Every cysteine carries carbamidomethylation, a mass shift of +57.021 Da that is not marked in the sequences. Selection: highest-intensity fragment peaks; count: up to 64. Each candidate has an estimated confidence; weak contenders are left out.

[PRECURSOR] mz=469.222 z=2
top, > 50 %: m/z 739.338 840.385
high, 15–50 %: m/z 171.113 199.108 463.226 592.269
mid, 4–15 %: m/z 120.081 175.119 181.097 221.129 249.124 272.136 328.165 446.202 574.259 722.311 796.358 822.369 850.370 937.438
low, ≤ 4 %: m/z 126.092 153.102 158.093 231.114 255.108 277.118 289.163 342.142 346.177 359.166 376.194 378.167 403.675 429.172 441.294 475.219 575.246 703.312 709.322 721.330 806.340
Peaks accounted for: Imm-F 120.081, y(1)-17 158.093, a(2) 171.113, y(1) 175.119, b(2)-18 181.097, b(2) 199.108, internal TF-28 221.129, internal TF-18 231.114, internal TF 249.124, y(2)-17 272.136, internal FE 277.118, y(2) 289.163, b(3)-18 328.165, b(3) 346.177, y(3)-17 359.166, y(3) 376.194, internal TFE 378.167, y(4)-17 446.202, y(4) 463.226, b(4) 475.219, y(5)-18 574.259, y(5)-17 575.246, y(5) 592.269, y(6)-18 721.330, y(6)-17 722.311, y(6) 739.338, y(7)-18 822.369, y(7) 840.385, precursor 937.438
Candidate peptides:
1. PTFESSNR (confidence 0.99)
Molecular formula: C39H60N12O15; Matched intensity: 93%; Source protein: Uncharacterized protein LOC113495595 isoform X1 (LOC113495595, A0A7E5VPD6); Location: 135-142; Taxon: Trichoplusia ni; Neutral mass: 936.429 Da; Cleavage: one end was not made by the enzyme

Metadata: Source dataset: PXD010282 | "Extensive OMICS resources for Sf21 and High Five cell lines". Organisms in this study: Spodoptera frugiperda and Trichoplusia ni. The sample: strain: High Five; material: cells; extract: tryptic peptides, high pH reversed-phase prefractionated; method: MaxQuant Andromeda peak list, HCD FTMS. Digest: trypsin. Multiply charged fragments may be listed at their singly charged m/z, since the data were charge-deconvoluted.